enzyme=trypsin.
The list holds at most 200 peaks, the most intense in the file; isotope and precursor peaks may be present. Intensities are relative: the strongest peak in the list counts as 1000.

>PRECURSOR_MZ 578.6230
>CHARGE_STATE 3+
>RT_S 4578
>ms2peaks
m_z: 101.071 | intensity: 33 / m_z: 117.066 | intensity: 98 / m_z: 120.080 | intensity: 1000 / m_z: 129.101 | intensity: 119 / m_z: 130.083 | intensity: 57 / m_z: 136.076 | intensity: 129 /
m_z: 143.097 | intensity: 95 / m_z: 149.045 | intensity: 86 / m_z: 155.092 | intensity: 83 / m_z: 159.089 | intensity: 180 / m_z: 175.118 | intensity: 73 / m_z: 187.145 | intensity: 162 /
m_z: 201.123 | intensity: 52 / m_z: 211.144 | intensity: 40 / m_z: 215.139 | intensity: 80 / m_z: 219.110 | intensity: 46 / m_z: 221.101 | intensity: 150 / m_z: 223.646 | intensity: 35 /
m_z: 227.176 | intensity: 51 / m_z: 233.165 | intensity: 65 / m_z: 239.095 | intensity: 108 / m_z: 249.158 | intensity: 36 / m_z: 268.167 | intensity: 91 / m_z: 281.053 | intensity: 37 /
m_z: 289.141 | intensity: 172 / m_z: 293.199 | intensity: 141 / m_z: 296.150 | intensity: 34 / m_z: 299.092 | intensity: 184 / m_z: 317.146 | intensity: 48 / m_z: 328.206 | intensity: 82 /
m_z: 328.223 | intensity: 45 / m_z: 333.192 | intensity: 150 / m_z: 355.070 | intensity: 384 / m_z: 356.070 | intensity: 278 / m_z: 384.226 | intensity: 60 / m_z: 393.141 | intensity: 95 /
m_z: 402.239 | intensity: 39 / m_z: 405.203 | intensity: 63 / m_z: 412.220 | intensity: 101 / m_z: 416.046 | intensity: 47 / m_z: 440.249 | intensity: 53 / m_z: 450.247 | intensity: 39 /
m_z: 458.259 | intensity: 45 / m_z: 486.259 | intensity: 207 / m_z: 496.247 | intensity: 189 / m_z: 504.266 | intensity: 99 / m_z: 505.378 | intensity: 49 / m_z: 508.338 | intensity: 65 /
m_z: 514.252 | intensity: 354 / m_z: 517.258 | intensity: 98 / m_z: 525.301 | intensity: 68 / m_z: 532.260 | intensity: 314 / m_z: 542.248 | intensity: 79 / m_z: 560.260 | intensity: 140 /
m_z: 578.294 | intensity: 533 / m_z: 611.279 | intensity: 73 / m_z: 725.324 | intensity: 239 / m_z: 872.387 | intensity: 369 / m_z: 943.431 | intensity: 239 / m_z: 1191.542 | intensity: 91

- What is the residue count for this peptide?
  Residue count: 15.

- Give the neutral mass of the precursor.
  1732.847 Da = 3 × (m/z − 1.00728).

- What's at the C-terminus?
  Lysine, written K.

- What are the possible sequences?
  1) GSATILFTAFNDYWK | 99%

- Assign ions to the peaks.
  120.080 immonium F, 872.387 y6, 725.324 y5, 943.431 y7, 496.247 y3, 159.089 immonium W, 187.145 int TI-CO, 333.192 y2, 136.076 immonium Y, 129.101 y1-H2O, 412.220 b5-H2O, 117.066 a2, 393.141 int NDY, 1191.542 y9, 215.139 int TI, 611.279 y4, 525.301 b6-H2O, 130.083 y1-NH3, 227.176 int IL, 317.146 b4, 219.110 int AF, 328.223 int TIL

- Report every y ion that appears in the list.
  y2, y3, y4, y5, y6, y7 and y9.

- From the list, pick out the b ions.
  b4.

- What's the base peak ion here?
  For m/z 120.080, the assignment is immonium F: the immonium ion of phenylalanine.